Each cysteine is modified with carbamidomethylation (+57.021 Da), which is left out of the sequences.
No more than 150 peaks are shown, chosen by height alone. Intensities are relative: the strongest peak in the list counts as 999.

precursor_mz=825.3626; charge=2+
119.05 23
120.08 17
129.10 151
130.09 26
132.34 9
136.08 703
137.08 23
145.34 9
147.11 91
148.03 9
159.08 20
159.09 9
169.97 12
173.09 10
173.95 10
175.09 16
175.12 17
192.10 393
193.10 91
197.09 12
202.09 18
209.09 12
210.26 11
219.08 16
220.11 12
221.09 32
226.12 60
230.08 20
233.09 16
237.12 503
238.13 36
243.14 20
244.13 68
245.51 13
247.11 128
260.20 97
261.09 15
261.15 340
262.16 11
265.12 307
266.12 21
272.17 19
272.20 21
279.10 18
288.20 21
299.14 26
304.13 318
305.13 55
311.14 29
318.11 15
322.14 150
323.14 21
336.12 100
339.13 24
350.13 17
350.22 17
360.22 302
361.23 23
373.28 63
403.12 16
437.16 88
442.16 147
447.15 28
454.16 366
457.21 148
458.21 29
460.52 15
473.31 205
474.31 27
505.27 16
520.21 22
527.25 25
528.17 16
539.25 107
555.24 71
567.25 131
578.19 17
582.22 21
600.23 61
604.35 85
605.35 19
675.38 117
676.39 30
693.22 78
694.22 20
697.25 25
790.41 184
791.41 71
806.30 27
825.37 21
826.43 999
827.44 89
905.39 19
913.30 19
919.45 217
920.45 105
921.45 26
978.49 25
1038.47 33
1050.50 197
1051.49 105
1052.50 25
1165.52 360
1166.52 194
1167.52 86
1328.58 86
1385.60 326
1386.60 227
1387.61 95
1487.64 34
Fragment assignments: 129.10 [y1-H2O], 130.09 [y1-NH3], 136.08 [Imm-Y], 137.08 [Imm-Y 13C], 147.11 [y1], 159.08 [int TG], 193.10 [int GY-CO], 221.09 [int GY], 233.09 [int ME-CO], 237.12 [a2], 238.13 [a2 13C], 243.14 [y2-H2O], 244.13 [y2-NH3], 247.11 [b2-H2O], 261.09 [int ME], 261.15 [y2], 262.16 [y2 13C], 265.12 [b2], 266.12 [b2 13C], 279.10 [int YD], 304.13 [b3-H2O], 305.13 [b3-H2O 13C], 318.11 [int DAM], 322.14 [b3], 323.14 [b3 13C], 336.12 [int GYD], 360.22 [y3], 361.23 [y3 13C], 437.16 [int TGYD], 447.15 [int MEDA], 473.31 [y4], 474.31 [y4 13C], 582.22 [b5-H2O], 600.23 [b5], 604.35 [y5], 605.35 [y5 13C], 675.38 [y6], 676.39 [y6 13C], 790.41 [y7], 791.41 [y7 13C], 919.45 [y8], 1050.50 [y9], 1051.49 [y9 13C], 1052.50 [y9 13C2], 1165.52 [y10], 1166.52 [y10 13C], 1167.52 [y10 13C2], 1328.58 [y11], 1385.60 [y12], 1386.60 [y12 13C]
Shortlist:
1. YTGYDMEDAMIVNK (prob. 0.99)
Modifications: none | Elemental formula: C71H108N16O25S2 | Calculated mass: 1648.7113 Da | Precursor mass error: -0.4 ppm | Intensity explained: 63% | Bond coverage: 12 of 13 | Source protein: DNA-directed RNA polymerase I subunit RPA2 (POLR1B, Q9H9Y6) | Position in protein: 748-761 | Precursor neutral mass: 1648.711 Da

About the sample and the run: Origin (species): Homo sapiens. The sample: strain: K562; treatment: none (nuclear proteome); extract: nuclear extract, FASP digest; method: label-free, SAX fractionation; fraction: SAX pH 3. Precursors were fragmented using HCD.